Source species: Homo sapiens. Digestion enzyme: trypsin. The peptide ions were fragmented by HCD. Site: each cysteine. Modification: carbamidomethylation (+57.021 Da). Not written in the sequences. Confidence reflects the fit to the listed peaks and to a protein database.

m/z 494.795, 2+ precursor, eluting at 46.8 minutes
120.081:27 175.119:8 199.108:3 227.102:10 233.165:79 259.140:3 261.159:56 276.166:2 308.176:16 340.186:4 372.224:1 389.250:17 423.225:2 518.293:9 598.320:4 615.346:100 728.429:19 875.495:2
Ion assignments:
ion	m/z
y(1)	175.119
y(2)	276.166
y(3)	389.250
y(4)	518.293
y(5)	615.346
y(5)++	308.176
y(6)	728.429
y(7)	875.495
b(2)	261.159
y(2)-NH3	259.140
y(3)-NH3	372.224
y(5)-NH3	598.320
a(2)	233.165
int PQ[Deamidated]-CO	199.108
int PQ[Deamidated]	227.102
int IPQ[Deamidated]	340.186
Imm-F	120.081
Plausible peptides: {"LFIPQ[Deamidated]ITR": 0.99}
Elemental formula: C47H77N11O12 | Theoretical neutral mass: 987.5753 Da | Neutral mass: 987.575 Da | Residues whose order the peaks leave open: none